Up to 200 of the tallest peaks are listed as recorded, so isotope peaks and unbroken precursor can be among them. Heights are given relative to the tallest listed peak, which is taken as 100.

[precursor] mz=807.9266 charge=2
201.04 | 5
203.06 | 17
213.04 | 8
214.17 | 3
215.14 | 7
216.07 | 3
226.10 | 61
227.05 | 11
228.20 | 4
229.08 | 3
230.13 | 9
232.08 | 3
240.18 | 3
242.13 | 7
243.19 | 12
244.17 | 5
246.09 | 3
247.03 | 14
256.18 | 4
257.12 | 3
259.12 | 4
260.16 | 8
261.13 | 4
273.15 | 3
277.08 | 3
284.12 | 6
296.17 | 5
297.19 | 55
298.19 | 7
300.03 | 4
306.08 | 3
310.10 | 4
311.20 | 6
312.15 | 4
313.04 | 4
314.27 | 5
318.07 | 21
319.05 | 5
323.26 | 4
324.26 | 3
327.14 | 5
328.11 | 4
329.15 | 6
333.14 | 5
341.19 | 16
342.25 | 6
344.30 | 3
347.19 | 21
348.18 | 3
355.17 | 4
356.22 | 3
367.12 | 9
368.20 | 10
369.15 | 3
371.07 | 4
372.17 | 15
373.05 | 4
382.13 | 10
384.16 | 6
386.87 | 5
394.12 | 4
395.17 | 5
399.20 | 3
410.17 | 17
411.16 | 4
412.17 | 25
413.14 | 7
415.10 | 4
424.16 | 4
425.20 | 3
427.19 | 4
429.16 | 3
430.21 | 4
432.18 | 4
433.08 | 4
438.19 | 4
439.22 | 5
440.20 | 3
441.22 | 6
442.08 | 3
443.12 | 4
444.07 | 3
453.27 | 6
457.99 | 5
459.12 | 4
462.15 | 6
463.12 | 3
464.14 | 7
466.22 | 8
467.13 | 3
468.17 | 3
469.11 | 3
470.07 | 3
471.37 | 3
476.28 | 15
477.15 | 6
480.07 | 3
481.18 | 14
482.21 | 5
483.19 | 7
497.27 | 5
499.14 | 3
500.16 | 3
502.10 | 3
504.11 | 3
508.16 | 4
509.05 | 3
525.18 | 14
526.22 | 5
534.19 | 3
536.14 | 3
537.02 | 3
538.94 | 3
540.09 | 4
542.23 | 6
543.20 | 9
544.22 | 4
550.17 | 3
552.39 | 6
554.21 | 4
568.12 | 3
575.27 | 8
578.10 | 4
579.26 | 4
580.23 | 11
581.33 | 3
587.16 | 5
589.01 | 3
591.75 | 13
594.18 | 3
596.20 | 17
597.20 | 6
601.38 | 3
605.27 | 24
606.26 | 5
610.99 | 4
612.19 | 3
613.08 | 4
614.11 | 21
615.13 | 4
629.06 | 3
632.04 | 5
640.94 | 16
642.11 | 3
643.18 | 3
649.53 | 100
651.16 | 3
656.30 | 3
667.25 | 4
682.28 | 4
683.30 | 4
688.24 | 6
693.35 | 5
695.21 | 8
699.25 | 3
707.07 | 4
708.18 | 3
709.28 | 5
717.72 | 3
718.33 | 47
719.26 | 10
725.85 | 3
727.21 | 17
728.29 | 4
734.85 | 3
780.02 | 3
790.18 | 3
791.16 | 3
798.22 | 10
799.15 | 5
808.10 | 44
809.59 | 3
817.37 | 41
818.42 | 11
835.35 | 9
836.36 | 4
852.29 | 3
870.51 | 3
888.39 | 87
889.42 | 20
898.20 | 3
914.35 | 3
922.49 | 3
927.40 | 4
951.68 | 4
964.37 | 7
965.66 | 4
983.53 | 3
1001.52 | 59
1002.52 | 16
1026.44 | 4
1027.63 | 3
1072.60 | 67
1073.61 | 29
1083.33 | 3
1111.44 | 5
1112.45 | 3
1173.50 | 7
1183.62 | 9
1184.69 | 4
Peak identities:
203.06: b2+
243.19: y2-NH3+
260.16: y2+
300.03: b3-H2O+
318.07: b3+
347.19: y3+
415.10: b4+
476.28: y4+
477.15: y4+ isotope
525.18: b5-H2O+
543.20: b5+
544.22: b5+ isotope
596.20: b6-H2O+
605.27: y5+
606.26: y5+ isotope
614.11: b6+
615.13: b6+ isotope
649.53: y12++
709.28: b7-H2O+
718.33: y6+
719.26: y6+ isotope
727.21: b7+
728.29: b7+ isotope
817.37: y7+
818.42: y7+ isotope
888.39: y8+
889.42: y8+ isotope
983.53: y9-H2O+
1001.52: y9+
1002.52: y9+ isotope
1072.60: y10+
1073.61: y10+ isotope
1183.62: y11-NH3+
1184.69: y11-NH3+ isotope
ID: AMDPQALAVLEESLK - almost certain, 99%
Mods: none; Elemental formula: C70H119N17O24S; Calculated mass: 1613.8335 Da; Error: +3.2 ppm; Cleavages seen: 12 of 14; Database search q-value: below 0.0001; Protein: Polyketide synthase PksL (pksL, Q05470); Position in protein: 4153-4167; Organism: Bacillus subtilis; Residues the ladder does not order: A1-M2, L14-K15

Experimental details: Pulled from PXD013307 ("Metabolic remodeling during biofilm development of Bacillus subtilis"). The sample originates from Bacillus subtilis subsp. subtilis NCIB 3610 = ATCC 6051 = DSM 10. Experimental condition: strain: NCIB 3610; material: pellicle biofilm cells; time: 28 h. The sample was digested using trypsin. Fragmentation by HCD. The fragment scans are low resolution (about ±0.5 m/z).